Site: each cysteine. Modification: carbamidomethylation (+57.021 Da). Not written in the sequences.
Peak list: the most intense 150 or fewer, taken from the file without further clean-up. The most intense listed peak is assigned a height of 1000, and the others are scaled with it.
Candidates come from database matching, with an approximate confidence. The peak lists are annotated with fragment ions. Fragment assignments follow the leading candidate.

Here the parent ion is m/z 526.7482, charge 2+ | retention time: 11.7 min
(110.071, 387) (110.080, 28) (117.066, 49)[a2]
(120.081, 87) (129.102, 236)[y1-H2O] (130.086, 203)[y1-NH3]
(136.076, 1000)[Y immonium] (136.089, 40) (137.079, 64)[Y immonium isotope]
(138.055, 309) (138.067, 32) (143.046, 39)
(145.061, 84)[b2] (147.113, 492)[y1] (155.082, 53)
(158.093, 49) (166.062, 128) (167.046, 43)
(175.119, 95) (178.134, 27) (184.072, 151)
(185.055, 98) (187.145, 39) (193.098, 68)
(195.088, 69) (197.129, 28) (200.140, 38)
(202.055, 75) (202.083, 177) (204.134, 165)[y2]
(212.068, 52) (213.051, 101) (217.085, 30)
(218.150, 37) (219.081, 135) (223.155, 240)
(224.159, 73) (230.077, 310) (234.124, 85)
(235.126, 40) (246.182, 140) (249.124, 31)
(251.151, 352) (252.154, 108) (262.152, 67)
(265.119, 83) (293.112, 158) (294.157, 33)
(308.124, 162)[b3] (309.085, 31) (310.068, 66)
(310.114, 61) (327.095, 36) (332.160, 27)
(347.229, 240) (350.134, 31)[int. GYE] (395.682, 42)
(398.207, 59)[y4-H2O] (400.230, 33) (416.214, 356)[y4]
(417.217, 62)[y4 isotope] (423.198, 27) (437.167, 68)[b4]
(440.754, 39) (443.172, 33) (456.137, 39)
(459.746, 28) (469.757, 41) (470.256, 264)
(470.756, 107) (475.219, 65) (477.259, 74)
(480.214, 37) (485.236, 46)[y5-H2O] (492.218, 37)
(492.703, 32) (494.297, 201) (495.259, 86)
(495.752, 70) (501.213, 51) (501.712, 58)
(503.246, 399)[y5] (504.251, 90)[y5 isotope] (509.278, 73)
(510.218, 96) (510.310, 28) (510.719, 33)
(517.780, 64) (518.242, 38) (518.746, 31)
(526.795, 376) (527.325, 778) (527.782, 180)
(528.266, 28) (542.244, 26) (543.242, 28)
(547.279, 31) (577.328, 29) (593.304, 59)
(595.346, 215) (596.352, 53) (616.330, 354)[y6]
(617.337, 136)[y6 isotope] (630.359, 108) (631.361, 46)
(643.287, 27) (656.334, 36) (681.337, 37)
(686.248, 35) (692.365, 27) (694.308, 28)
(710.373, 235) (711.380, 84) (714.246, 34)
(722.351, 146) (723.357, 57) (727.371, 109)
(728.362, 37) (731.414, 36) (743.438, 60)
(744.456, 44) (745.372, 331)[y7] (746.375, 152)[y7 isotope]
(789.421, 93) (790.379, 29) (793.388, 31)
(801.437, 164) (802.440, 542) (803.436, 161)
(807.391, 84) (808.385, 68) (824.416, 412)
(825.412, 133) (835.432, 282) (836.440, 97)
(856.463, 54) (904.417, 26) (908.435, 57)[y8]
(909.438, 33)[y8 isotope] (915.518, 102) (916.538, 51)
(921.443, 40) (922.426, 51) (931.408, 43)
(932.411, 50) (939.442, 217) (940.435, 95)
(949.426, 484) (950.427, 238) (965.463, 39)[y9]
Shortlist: {"SGYEISPDGK": 0.99}
Formula: C45H69N11O18
Mass error: -0.3 ppm
Explained intensity: 27%
Backbone bonds with an ion: 8 of 9
Protein match: EGF-like domain-containing protein (SMAX5B_014046, A0A2U9BGW7)
Protein positions: 153-162

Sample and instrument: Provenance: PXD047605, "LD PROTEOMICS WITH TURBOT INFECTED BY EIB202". Derived from Scophthalmus maximus. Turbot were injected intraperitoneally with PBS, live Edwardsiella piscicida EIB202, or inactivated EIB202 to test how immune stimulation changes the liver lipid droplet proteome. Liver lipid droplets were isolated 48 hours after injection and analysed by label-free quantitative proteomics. Liver homogenised in sucrose buffer, lipid droplets purified by ultracentrifugation and washing, proteins extracted; 4D label-free LC-MS/MS on Q Exactive HF. The sample: material: liver lipid droplets; time: 48 hours post-injection; treatment: PBS injection (control). Proteins were cut into peptides with trypsin. Peptides were fragmented with HCD and the spectra were recorded on Q Exactive HF.